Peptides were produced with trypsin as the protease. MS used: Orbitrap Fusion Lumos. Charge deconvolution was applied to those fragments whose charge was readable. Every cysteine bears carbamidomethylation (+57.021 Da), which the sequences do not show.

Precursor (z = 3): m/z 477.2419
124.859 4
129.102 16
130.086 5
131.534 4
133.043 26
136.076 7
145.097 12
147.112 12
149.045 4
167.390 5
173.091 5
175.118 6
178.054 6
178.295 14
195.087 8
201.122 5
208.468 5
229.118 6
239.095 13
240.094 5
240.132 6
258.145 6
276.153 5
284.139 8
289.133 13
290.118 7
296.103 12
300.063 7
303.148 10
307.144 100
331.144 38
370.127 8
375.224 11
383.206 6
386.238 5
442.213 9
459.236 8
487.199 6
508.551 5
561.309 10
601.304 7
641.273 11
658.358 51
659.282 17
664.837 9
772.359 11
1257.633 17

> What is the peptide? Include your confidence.
TAGHYELPWVEK
Confidence: 0.99

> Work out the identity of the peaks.
147.112 → y1
276.153 → y2
375.224 → y3
561.309 → y4
658.358 → y5
1257.633 → y10
664.837 → y11++
173.091 → b2
659.282 → b6
772.359 → b7
129.102 → y1-H2O
130.086 → y1-NH3
258.145 → y2-H2O
641.273 → b6-H2O
145.097 → a2
383.206 → PWV internal
136.076 → immonium Y